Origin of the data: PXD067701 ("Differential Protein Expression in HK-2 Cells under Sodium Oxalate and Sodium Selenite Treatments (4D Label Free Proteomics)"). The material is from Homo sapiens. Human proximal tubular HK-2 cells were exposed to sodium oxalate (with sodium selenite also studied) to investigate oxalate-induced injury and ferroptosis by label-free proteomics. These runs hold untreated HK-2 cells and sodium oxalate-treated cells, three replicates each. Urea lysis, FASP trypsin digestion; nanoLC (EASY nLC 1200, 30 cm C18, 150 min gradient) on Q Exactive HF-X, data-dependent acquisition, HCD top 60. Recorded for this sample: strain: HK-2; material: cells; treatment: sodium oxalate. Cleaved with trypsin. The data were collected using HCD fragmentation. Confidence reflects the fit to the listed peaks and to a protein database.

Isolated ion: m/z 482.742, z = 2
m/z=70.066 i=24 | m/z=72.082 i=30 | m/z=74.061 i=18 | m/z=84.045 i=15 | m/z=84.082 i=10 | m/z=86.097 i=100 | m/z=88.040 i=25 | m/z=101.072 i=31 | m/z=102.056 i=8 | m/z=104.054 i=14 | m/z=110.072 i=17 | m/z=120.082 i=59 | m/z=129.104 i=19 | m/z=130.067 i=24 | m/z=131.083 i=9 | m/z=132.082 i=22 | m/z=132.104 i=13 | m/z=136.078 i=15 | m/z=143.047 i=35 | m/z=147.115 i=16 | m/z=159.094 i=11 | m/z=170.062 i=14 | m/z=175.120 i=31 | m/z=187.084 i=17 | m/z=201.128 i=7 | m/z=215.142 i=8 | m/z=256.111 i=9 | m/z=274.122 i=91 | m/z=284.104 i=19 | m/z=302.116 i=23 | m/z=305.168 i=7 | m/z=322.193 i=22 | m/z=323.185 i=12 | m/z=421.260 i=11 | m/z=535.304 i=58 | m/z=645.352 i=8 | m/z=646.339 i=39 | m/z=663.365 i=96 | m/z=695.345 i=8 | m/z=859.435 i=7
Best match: DWQNVFR, firm
Modifications: none; Monoisotopic mass: 963.4563 Da; Explained intensity: 56%; Bond coverage: 5 of 6; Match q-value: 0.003; Source protein: Programmed cell death protein 6 (PDCD6, O75340); Taxon: Homo sapiens; Specificity: one end was not made by the enzyme; Residues the ladder does not order: D1-W2
Fragment matches:
- 175.120: y1
- 322.193: y2
- 421.260: y3
- 535.304: y4
- 663.365: y5
- 302.116: b2
- 646.339: y5-NH3
- 284.104: b2-H2O
- 88.040: a1
- 274.122: a2
- 72.082: V immonium
- 84.045: Q-NH3 immonium
- 101.072: Q immonium
- 120.082: F immonium
- 159.094: W immonium